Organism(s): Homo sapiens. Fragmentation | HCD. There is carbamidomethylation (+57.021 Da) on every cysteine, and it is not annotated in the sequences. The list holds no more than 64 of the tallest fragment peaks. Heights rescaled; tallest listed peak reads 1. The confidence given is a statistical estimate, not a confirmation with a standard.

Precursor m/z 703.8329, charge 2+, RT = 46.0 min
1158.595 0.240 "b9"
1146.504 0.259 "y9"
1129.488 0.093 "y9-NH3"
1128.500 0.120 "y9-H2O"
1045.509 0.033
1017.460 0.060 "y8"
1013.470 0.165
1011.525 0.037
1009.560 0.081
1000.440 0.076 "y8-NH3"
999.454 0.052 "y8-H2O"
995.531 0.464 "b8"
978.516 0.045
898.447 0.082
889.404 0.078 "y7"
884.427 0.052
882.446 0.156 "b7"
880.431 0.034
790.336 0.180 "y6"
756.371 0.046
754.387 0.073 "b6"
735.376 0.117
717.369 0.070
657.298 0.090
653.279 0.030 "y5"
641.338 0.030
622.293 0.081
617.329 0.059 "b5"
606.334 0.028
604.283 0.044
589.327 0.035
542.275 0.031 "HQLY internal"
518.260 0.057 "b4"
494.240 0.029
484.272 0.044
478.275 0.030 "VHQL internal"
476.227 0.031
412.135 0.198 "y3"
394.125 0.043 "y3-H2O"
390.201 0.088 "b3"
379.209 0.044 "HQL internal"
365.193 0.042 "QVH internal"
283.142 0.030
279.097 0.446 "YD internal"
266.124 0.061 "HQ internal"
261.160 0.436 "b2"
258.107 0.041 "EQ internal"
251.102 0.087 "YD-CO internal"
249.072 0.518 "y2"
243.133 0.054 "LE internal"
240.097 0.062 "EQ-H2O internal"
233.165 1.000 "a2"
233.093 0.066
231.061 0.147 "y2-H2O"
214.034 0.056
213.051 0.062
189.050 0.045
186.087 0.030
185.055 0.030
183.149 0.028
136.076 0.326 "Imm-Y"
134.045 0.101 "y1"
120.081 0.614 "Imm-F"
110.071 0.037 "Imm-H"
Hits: {"FLEQVHQLYDD": "99%"}
PTMs: none; Molecular formula: C64H91N15O21; Error: -0.1 ppm; Cleavages seen: 9 of 10; From protein: Signal transducer and activator of transcription 1-alpha/beta (STAT1, P42224); Protein positions: 14-24; Organism: Homo sapiens; Measured neutral mass: 1405.651 Da; Order not fixed by the main ion series: F1-L2